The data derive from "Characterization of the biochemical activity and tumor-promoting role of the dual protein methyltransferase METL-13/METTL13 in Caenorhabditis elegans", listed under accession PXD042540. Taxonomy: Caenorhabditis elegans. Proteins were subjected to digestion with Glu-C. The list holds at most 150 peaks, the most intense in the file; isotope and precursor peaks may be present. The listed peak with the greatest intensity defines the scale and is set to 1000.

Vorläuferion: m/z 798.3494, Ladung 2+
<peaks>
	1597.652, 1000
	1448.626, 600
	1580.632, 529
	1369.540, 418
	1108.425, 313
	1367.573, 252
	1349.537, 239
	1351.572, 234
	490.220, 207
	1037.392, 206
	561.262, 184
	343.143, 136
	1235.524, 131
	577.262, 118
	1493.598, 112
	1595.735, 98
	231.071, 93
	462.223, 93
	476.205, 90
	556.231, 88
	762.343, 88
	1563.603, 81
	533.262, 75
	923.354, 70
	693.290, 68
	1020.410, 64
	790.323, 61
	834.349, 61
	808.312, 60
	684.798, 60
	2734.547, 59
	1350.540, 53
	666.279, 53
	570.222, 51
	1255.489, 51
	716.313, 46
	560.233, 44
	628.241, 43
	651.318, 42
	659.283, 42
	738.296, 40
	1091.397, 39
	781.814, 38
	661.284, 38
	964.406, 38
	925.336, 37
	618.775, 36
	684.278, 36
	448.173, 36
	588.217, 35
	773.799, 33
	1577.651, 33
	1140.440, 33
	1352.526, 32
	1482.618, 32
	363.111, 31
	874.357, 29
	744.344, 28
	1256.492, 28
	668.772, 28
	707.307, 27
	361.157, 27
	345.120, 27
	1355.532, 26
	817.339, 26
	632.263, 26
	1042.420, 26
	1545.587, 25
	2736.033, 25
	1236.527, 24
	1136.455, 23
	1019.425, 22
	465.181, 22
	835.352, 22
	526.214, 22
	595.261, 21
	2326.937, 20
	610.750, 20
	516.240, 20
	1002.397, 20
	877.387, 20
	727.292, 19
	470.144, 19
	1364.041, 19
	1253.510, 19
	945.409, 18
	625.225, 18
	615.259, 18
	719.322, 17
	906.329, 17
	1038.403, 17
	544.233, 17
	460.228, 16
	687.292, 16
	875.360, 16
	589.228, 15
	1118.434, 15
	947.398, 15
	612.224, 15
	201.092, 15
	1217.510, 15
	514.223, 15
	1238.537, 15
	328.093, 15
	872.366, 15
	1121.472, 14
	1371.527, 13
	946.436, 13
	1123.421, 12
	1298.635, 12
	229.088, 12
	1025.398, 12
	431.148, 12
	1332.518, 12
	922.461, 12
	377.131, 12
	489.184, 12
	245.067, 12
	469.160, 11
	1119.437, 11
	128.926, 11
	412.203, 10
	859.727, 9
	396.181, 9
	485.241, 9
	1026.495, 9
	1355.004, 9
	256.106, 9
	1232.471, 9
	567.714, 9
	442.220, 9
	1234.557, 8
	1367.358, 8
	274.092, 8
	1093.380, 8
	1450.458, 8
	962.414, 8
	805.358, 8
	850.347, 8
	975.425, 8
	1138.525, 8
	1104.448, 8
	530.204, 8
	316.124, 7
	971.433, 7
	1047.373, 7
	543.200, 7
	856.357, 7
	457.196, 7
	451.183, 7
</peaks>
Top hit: M[Oxidation]SQLTGQN[Deamidated]SGDVNVE
Conf.: near certain
Modified residues: oxidation on M1 and deamidation on N8
Explained intensity: 20%
Protein's organism: Homo sapiens
Fragment ions:
ion	m/z
y(7)	719.322
y(8)	834.349
y(9)	962.414
y(10)	1019.425
b(5)	577.262
b(7)	762.343
b(8)	877.387
b(9)	964.406
b(11)	1136.455
b(12)	1235.524
b(13)	1349.537
b(14)	1448.626
y(6)-17	615.259
y(10)-17	1002.397
b(3)-18	345.120
b(5)-17	560.233
b(7)-18	744.344
b(9)-17	947.398
b(11)-18	1118.434
b(12)-18	1217.510
b(13)-17	1332.518
y(8) M+1	835.352
b(11)-18 M+1	1119.437
b(12) M+1	1236.527
b(13) M+1	1350.540